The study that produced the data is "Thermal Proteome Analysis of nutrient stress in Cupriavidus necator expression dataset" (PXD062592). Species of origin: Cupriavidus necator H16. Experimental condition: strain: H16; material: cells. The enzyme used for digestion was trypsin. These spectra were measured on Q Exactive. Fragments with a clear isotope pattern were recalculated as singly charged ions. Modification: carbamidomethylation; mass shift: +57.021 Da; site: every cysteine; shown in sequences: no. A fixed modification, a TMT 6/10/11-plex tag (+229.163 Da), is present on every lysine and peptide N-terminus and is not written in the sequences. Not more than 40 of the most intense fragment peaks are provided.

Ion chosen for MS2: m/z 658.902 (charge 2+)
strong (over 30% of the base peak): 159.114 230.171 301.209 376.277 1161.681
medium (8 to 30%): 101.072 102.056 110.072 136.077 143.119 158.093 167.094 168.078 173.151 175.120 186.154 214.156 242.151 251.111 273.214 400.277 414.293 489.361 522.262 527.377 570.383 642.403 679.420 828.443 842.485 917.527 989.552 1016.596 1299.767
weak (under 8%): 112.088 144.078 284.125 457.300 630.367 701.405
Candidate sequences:
1. AVGENGALK, probability 99%
Modified residues: only the fixed ones | Protein match: 2,3-epoxybenzoyl-CoA dihydrolase (boxC, Q0KBS6) | Neutral mass: 1315.789 Da | Residues the ladder does not order: E4-A7
Annotated peaks:
376.277: y1
489.361: y2
917.527: y7
1016.596: y8
301.209: b1
400.277: b2
457.300: b3
828.443: b7
273.214: a1
242.151: internal GAL
102.056: E immonium
230.171: whole tag